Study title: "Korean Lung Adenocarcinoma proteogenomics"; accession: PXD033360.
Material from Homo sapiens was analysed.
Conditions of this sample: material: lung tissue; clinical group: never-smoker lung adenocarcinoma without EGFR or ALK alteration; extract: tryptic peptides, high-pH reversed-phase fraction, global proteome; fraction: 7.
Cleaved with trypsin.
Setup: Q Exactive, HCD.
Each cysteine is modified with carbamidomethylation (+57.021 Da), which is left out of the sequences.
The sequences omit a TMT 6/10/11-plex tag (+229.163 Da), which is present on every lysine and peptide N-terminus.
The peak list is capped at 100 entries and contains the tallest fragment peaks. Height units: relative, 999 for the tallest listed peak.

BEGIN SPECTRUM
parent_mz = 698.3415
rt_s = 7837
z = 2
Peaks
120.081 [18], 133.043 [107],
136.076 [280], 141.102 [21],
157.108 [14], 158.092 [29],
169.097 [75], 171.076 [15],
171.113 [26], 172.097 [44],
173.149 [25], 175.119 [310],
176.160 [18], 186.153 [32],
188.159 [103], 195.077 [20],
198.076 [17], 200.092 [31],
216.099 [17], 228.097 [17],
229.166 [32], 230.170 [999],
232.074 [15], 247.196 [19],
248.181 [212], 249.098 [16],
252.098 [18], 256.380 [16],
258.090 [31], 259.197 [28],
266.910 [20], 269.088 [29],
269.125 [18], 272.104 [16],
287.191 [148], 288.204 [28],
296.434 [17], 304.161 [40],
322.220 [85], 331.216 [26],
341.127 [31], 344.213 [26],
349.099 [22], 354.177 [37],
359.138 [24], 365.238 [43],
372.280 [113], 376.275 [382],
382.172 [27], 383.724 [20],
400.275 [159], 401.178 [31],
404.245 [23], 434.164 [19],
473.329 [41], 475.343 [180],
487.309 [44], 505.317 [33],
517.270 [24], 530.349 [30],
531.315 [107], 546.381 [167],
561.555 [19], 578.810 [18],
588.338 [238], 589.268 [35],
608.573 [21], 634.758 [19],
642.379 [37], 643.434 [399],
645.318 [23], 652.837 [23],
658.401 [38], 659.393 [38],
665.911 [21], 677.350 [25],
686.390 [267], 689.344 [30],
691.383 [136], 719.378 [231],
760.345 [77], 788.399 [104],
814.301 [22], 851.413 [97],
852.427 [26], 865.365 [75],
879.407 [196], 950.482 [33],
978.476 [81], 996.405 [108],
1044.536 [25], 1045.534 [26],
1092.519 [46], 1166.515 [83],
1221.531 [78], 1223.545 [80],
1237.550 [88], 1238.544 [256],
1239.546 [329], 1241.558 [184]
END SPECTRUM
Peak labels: y1+ +R at 175.119 | y2+ +E at 304.161 | y4+ +VN at 517.270 | y7+ +GMC at 865.365 | y8+ +M at 996.405 | b1+ +G at 287.191 | b2+ +L at 400.275 | b3+ +M at 531.315 | b4+ +G at 588.338 | b5+ +M at 719.378 | b6+ +C at 879.407 | b7+ +V at 978.476 | b8+ +N at 1092.519 | y1-H2O+ at 157.108 | y1-NH3+ at 158.092 | y3-NH3+ at 401.178 | a1+ at 259.197 | a2+ at 372.280 | a5+ at 691.383 | a6+ at 851.413 | a7+ at 950.482 | internal GMC at 349.099 | Imm-C(cam) at 133.043 | tag ion at 230.170
Best hit: GLMGMCVNER - 0.99
Modifications: only the fixed ones; Formula: C53[13C]4H99N16[15N]O17S3; Backbone bonds with an ion: 9 of 9; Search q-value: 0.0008; Species: Homo sapiens; Order not fixed by the main ion series: none